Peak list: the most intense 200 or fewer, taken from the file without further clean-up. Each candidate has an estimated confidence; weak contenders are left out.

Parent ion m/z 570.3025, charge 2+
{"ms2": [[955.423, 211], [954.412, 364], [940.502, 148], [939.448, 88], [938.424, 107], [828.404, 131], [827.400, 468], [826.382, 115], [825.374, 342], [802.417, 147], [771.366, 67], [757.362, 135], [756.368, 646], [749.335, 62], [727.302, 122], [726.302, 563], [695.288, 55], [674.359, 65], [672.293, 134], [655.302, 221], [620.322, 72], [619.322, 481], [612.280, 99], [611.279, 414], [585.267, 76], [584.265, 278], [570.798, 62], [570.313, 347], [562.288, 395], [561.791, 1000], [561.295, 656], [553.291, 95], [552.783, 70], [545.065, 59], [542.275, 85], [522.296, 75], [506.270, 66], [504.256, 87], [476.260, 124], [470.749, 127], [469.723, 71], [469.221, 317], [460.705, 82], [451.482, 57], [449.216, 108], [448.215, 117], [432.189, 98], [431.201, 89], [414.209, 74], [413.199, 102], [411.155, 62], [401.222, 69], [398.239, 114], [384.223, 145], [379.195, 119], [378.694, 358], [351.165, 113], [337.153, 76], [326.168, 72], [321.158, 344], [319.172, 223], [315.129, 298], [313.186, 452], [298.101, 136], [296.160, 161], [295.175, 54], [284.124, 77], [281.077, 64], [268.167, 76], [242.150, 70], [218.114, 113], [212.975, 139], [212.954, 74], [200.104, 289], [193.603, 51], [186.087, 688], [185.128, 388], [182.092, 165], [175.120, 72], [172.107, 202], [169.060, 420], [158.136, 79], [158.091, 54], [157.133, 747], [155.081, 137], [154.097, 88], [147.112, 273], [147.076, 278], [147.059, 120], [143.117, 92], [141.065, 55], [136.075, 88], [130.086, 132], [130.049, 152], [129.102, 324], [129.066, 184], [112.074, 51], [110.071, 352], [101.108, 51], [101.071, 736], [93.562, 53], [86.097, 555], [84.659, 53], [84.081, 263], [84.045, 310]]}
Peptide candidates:
- QALAHGLQC(pam)K 0.99
PTMs: propionamide on C9 | Backbone bonds with an ion: 7 of 9 | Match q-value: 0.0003 | Neutral mass: 1138.590 Da
Annotation: 84.045 (Imm-Q-NH3); 84.081 (Imm-K-NH3); 86.097 (Imm-L/I); 101.071 (a1); 101.108 (Imm-K); 110.071 (Imm-H); 129.102 (y1-H2O); 130.086 (y1-NH3); 147.112 (y1); 157.133 (internal AL-CO); 158.136 (internal AL-CO+i); 172.107 (a2); 182.092 (b2-H2O); 185.128 (internal AL); 200.104 (b2); 242.150 (internal LQ); 295.175 (b3-H2O); 296.160 (b3-NH3); 313.186 (b3); 321.158 (y2); 378.694 (y6^2); 379.195 (y6^2+i); 384.223 (b4); 401.222 (b8-H2O^2); 414.209 (y7^2); 432.189 (y3-NH3); 470.749 (y8^2); 504.256 (b5-NH3); 506.270 (y9^2); 561.295 (precursor-H2O^2); 561.791 (precursor-NH3^2); 562.288 (precursor-NH3^2+i); 619.322 (y5); 620.322 (y5+i); 674.359 (b7-NH3); 802.417 (b8-NH3); 940.502 (y8)
Apparently also in the isolation window: GQEVDYEGSR, 2+, precursor 570.25. Ions: 175.120 (y1); 186.087 (b2); 315.129 (b3); 319.172 (y3); 448.215 (y4); 611.279 (y5); 726.302 (y6); 825.374 (y7); 954.412 (y8)

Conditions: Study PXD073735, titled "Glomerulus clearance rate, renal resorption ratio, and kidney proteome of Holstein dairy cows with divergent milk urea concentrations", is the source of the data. The sample analysed here came from Bos taurus. Sample details: strain: German Holstein; material: kidney cortex and medulla; medium: total mixed ration, 15% crude protein. The proteins were cleaved with trypsin. Instrument: Q Exactive HF.